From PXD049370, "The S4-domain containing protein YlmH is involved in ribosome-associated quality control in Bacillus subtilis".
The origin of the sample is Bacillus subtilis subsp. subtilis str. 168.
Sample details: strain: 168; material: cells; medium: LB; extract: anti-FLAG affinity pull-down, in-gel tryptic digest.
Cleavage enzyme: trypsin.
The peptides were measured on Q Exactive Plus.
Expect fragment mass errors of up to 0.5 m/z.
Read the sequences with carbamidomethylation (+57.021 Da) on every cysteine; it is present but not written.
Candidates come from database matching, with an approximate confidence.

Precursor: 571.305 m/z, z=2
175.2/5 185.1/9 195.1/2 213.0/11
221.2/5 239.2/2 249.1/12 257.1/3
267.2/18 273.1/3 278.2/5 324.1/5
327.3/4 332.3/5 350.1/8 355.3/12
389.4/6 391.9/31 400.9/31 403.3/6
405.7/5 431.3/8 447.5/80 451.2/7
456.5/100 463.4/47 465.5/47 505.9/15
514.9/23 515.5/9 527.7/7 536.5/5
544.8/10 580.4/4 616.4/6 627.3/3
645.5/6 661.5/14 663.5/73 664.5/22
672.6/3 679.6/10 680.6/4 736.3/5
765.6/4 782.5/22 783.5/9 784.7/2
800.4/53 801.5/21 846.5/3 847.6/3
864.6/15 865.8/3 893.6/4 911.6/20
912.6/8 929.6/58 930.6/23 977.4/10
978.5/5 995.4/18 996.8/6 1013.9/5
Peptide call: LVEHTVGQMK
P(correct): 0.99
Not ruled out: nothing close
Modifications: none
Monoisotopic mass: 1140.5961 Da
Explained intensity: 69%
Cleavages seen: 9 of 9
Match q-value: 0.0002
Protein's organism: Bacillus subtilis
Precursor neutral mass: 1140.595 Da
Labelled peaks:
185.1	a2+
195.1	b2-H2O+
278.2	y2+
332.3	y6++
389.4	y3-NH3+
400.9	y7++
451.2	a4+
456.5	y8-H2O++
463.4	y4+
465.5	y8++
505.9	y9-H2O++
514.9	y9++
580.4	b5+
645.5	y6-H2O+
661.5	b6-H2O+
663.5	y6+
664.5	y6+ M+1
679.6	b6+
680.6	b6+ M+1
736.3	b7+
782.5	y7-H2O+
783.5	y7-H2O+ M+1
800.4	y7+
801.5	y7+ M+1
846.5	b8-H2O+
847.6	b8-NH3+
864.6	b8+
911.6	y8-H2O+
929.6	y8+
930.6	y8+ M+1
995.4	b9+